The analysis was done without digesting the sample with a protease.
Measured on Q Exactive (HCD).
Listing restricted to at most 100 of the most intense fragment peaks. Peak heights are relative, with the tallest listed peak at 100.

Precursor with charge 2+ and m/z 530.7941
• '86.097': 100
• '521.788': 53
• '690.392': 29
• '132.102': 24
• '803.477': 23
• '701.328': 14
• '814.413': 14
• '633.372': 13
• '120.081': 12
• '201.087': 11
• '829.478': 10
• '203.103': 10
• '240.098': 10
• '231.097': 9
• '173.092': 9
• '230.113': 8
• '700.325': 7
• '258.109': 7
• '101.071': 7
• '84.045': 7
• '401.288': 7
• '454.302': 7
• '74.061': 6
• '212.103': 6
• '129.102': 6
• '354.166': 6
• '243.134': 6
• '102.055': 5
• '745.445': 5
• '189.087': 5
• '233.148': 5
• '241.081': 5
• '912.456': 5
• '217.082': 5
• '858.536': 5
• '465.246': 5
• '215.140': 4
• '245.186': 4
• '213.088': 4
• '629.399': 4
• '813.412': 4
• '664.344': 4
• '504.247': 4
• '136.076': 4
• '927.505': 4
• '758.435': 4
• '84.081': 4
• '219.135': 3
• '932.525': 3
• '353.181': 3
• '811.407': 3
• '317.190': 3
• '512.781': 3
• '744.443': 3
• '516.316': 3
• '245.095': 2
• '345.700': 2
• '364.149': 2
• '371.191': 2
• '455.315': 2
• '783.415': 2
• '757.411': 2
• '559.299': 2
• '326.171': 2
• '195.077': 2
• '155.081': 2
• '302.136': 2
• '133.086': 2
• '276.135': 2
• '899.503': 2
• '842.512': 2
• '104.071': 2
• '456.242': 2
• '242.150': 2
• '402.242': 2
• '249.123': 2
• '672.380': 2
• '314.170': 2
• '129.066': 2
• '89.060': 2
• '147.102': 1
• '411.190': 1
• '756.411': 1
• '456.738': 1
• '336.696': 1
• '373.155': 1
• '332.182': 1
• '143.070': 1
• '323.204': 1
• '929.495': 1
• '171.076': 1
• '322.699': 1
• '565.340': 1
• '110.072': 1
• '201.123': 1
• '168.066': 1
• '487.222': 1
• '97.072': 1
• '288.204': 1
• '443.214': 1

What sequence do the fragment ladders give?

Precursor neutral mass is 1059.574 Da (m/z 530.7941, charge state 2+).

y fragments, read from the C-terminus, starting with one water and one proton (19.018):
y1 132.102: +113.084 = L/I
y2 233.148: +101.046 = T
y? 633.372: +400.224 = an open gap
y? 690.392: +57.020 = G
y? 803.477: +113.085 = L/I
y? 932.525: +129.048 = E
The last y ion falls 128.06 short of MH+, which corresponds to Q

Start at 1.007 (a proton) and follow the b series from the N-terminus:
b2 258.109: +257.102 = maybe A + W, or E + Q; order not shown
b3 371.191: +113.082 = L/I

Together the steps give QELG[400.224]TL, with each open stretch written as its mass. Read L as L or I.

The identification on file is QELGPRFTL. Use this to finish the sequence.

Gap 400.224 -> PRF (400.222)
Its calculated mass is 1059.571 Da, and the precursor gives 1059.574.

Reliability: firm
Assignments:
132.102,y1
233.148,y2
633.372,y5
317.190,y5^2
690.392,y6
345.700,y6^2
803.477,y7
402.242,y7^2
932.525,y8
258.109,b2
371.191,b3
465.246,b8^2
215.140,y2-18
672.380,y6-18
336.696,y6-18^2
240.098,b2-18
241.081,b2-17
353.181,b3-18
354.166,b3-17
411.190,b4-17
664.344,b6-17
332.182,b6-18^2
811.407,b7-17
912.456,b8-17
456.242,b8-18^2
101.071,a1
230.113,a2
521.788,prec-18^2
155.081,int. GP
243.134,int. EL
249.123,int. FT
74.061,immonium T
84.045,immonium E-18
86.097,immonium L/I
102.055,immonium E
120.081,immonium F